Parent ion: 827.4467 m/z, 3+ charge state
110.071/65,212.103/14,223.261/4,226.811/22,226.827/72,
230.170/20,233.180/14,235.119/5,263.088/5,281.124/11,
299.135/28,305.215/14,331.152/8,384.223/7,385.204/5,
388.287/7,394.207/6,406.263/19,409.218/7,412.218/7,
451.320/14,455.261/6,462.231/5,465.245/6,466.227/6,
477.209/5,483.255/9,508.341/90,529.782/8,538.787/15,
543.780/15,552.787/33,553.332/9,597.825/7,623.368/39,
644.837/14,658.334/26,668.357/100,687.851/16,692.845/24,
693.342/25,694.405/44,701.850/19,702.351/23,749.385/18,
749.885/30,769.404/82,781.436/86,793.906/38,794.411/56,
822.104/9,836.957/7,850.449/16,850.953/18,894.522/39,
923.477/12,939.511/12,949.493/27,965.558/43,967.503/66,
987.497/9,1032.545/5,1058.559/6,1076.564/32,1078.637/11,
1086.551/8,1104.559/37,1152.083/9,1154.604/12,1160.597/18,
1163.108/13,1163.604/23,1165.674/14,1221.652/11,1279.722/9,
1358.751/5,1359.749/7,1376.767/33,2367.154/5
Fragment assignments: 110.071 (imm. H), 212.103 (int(PN)), 235.119 (int(HP)), 281.124 (int(PNS-H2O)), 299.135 (int(PNS)), 305.215 (intact tag), 406.263 (b1), 412.218 (int(PNSL)), 451.320 (y1), 483.255 (int(PNSLA)), 508.341 (y2), 543.780 (b7-H2O++), 552.787 (b7++), 553.332 (b2), 623.368 (y3), 658.334 (b9++), 668.357 (b3), 692.845 (b10-H2O++), 693.342 (b10-NH3++), 694.405 (y4), 701.850 (b10++), 702.351 (b10++ isotope), 749.385 (b11-H2O++), 749.885 (b11-NH3++), 769.404 (b4), 781.436 (y5), 793.906 (b12++), 794.411 (b12++ isotope), 850.449 (b13++), 850.953 (b13++ isotope), 894.522 (y6), 939.511 (a6), 949.493 (b6-H2O), 965.558 (y7), 967.503 (b6), 1076.564 (a7), 1078.637 (y8), 1086.551 (b7-H2O), 1104.559 (b7), 1165.674 (y9), 1279.722 (y10), 1358.751 (y11-H2O), 1359.749 (y11-NH3), 1376.767 (y11)
Call: (tmtpro)-TFDTPTHPNSLALSADGK(tmtpro) (prob. 0.99)
Modified residues: a TMTpro tag on the N-terminus and a TMTpro tag on K18
Calculated mass: 2479.3204 Da
Share of listed intensity explained: 77%
Cleavages seen: 16 of 17
Observed mass: 2479.318 Da
Order not shown by the fragments: P5-T6

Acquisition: Cleavage enzyme: trypsin. The spectra were recorded on Orbitrap Fusion Lumos.